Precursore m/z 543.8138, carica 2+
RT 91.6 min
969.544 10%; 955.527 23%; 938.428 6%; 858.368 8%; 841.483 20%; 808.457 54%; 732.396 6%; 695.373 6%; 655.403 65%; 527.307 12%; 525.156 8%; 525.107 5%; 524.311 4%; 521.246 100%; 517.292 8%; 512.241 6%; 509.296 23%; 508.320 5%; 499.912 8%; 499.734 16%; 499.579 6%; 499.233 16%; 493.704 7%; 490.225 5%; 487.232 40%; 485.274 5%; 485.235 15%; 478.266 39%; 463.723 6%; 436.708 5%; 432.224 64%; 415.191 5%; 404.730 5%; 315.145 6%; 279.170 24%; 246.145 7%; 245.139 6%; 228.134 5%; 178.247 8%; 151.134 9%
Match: QLLGGPEIFL
Probability: 90%
Mods: none; Elemental formula: C52H83N11O14; Precursor mass error: +0.9 ppm; Matched intensity: 17%; Cleavages seen: 4 of 9; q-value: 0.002; Protein's organism: Homo sapiens; Measured neutral mass: 1085.613 Da
Marked peaks: b8 = 808.457, y2 = 279.170, b9 = 955.527, b7 = 695.373, y7 = 732.396
Likely co-fragmented peptide: VLSELLWQV, 2+, precursor 543.81. Ions: y2 = 246.145, y3 = 432.224, b6 = 655.403, b7 = 841.483, b8 = 969.544

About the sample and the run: Sample from Homo sapiens. Recorded for this sample: material: CD34-enriched hematopoietic progenitor cells from mobilized blood; clinical group: benign (no hematological malignancy); extract: HLA class I peptides (W6/32 immunoaffinity); method: nano-LC-MS/MS, Orbitrap Fusion Lumos, CID, positive. The samples were not digested with a protease. The fragments were produced by CID.